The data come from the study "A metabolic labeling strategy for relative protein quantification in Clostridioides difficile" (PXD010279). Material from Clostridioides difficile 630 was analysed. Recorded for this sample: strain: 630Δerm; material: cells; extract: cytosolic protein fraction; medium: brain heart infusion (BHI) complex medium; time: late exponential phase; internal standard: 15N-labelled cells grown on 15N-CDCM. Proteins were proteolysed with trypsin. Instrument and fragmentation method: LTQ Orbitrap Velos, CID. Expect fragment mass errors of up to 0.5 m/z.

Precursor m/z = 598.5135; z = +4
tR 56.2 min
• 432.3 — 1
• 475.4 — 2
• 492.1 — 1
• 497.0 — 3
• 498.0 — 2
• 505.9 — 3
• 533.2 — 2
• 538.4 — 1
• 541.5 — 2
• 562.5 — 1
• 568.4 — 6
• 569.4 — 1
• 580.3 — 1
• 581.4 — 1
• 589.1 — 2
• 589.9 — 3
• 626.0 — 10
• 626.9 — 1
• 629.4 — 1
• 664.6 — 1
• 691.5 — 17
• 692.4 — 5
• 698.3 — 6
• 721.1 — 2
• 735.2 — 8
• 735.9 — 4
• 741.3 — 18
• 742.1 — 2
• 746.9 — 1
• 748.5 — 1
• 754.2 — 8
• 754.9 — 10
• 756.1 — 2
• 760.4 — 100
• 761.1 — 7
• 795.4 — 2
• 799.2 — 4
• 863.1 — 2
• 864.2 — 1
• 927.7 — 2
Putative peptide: IGETHEGASQMDWMEQEKER, secure, 99%
Modifications: none; Calculated mass: 2390.0267 Da; Mass error: -0.8 ppm; Species: Clostridioides difficile; Order not shown by the fragments: E3-H5, G7-A8, S9-Q10, M14-R20
Ion assignments:
• 432.3 — 1 (none)
• 475.4 — 2 (y7^2+)
• 492.1 — 1 (none)
• 497.0 — 3 (none)
• 498.0 — 2 (none)
• 505.9 — 3 (b10^2+)
• 533.2 — 2 (none)
• 538.4 — 1 (none)
• 541.5 — 2 (none)
• 562.5 — 1 (none)
• 568.4 — 6 (y8^2+)
• 569.4 — 1 (none)
• 580.3 — 1 (none)
• 581.4 — 1 (none)
• 589.1 — 2 (none)
• 589.9 — 3 (none)
• 626.0 — 10 (y9^2+)
• 626.9 — 1 (none)
• 629.4 — 1 (none)
• 664.6 — 1 (none)
• 691.5 — 17 (y10^2+)
• 692.4 — 5 (none)
• 698.3 — 6 (none)
• 721.1 — 2 (none)
• 735.2 — 8 (y18-H2O^3+)
• 735.9 — 4 (none)
• 741.3 — 18 (y18^3+)
• 742.1 — 2 (none)
• 746.9 — 1 (none)
• 748.5 — 1 (none)
• 754.2 — 8 (none)
• 754.9 — 10 (none)
• 756.1 — 2 (none)
• 760.4 — 100 (y19^3+)
• 761.1 — 7 (none)
• 795.4 — 2 (b8)
• 799.2 — 4 (y12^2+)
• 863.1 — 2 (y14^2+)
• 864.2 — 1 (none)
• 927.7 — 2 (y15^2+)